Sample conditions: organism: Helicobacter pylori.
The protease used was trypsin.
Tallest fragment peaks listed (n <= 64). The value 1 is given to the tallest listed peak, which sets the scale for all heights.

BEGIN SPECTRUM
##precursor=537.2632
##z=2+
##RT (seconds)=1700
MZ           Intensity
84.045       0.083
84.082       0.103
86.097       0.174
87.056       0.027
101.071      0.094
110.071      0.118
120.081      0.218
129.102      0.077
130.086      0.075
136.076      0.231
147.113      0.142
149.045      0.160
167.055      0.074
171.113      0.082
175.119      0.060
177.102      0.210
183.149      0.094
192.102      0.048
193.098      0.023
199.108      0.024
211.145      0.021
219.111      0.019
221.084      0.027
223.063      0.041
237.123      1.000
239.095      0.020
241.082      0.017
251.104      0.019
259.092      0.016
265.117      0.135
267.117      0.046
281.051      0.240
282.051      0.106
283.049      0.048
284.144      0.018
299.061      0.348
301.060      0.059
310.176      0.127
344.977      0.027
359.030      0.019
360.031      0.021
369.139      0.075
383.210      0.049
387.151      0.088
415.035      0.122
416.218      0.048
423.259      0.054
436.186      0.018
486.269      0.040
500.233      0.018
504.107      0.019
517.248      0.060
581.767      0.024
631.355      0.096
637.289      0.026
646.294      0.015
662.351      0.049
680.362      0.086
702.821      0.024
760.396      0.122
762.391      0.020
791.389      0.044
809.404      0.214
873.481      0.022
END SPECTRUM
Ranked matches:
1. TYEEQIYK, 0.99
Elemental formula: C49H72N10O17
Precursor mass error: +3.9 ppm
Precursor neutral mass: 1072.512 Da
Residues the ladder does not order: T1-Y2, E4-Q5
Fragment assignments:
| m/z | ion |
|---|---|
| 84.045 | immonium E-H2O |
| 84.082 | immonium K-NH3 |
| 86.097 | immonium L/I |
| 101.071 | immonium Q |
| 129.102 | y1-H2O |
| 130.086 | y1-NH3 |
| 136.076 | immonium Y |
| 147.113 | y1 |
| 237.123 | a2 |
| 241.082 | int EE-H2O |
| 259.092 | int EE |
| 265.117 | b2 |
| 310.176 | y2 |
| 369.139 | int EEQ-H2O |
| 387.151 | int EEQ |
| 423.259 | y3 |
| 500.233 | int EEQI |
| 662.351 | y5-H2O |
| 680.362 | y5 |
| 791.389 | y6-H2O |
| 809.404 | y6 |